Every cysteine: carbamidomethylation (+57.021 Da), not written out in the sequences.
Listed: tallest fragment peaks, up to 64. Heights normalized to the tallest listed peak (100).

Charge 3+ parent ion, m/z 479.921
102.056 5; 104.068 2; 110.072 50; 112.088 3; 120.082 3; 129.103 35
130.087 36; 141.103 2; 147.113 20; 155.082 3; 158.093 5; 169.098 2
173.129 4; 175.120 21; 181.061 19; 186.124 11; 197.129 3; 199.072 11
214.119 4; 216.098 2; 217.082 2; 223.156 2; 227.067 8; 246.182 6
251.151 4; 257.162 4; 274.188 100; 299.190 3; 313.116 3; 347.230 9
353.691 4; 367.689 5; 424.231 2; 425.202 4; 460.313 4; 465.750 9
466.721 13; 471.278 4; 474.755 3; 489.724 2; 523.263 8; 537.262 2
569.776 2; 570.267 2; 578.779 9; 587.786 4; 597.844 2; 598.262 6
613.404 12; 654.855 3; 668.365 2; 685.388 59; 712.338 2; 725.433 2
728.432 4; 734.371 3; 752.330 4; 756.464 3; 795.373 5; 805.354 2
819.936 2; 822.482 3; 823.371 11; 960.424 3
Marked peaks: y1 +K = 147.113 | y2 +V = 246.182 | y3 +T = 347.230 | y4 +L = 460.313 | y5++ +H = 299.190 | y7 +GA = 725.433 | y8 +P = 822.482 | y12++ = 654.855 | b9++ = 489.724 | y1-H2O = 129.103 | y1-NH3 = 130.087 | b2-H2O = 227.067 | b5-H2O = 598.262 | b7-H2O = 752.330 | b8-H2O = 823.371 | b9-H2O = 960.424 | b10-H2O++ = 537.262 | b11-H2O++ = 587.786 | a1 = 102.056 | a2 = 217.082 | immonium H = 110.072 | immonium R-NH3 = 112.088
Candidate: EDSQRPGAHLTVK, probability 0.99
Modifications: none
Elemental formula: C60H100N20O21
Theoretical neutral mass: 1436.7372 Da
Share of listed intensity explained: 38%
Bonds covered: 8 of 12
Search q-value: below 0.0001
Order not shown by the fragments: D2-R5, G7-A8

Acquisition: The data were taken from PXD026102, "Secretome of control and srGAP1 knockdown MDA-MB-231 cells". The sample analysed here came from Homo sapiens. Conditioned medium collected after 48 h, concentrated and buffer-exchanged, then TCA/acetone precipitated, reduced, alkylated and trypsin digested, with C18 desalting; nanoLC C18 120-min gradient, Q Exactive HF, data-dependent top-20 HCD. Experimental condition: strain: MDA-MB-231; material: conditioned medium (secretome); health: breast cancer; time: 48 h conditioning. The proteins were cleaved with trypsin. Acquired on Q Exactive HF.